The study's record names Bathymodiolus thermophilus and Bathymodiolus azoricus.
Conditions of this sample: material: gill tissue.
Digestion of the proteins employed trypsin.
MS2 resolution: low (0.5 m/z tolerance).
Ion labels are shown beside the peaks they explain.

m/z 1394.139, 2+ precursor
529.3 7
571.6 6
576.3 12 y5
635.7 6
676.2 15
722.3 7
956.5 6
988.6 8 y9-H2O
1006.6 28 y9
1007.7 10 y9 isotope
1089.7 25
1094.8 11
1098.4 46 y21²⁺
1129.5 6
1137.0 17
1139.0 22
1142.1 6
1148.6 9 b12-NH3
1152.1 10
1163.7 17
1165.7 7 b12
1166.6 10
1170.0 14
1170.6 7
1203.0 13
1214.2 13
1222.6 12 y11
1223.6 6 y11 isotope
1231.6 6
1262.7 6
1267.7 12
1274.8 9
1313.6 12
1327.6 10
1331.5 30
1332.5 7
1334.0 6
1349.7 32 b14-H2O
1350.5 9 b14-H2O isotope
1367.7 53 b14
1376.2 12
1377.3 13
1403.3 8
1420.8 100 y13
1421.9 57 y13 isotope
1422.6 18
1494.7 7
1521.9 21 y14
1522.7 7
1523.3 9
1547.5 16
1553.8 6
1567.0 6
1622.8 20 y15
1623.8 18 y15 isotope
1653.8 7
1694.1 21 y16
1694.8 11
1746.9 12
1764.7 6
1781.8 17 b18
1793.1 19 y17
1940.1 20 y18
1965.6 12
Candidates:
1. DGFEGSPSAM(+15.99)VATTPTSEPSFVNLSDK [90%]
Modifications: oxidation on M10 | Formula: C119H183N29O46S | Calculated mass: 2786.2593 Da | Share of listed intensity explained: 53% | Bonds covered: 10 of 26 | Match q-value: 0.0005 | Order not shown by the fragments: D1-S6, P7-A9, P15-T16, S17-E18, P19-V22, N23-K27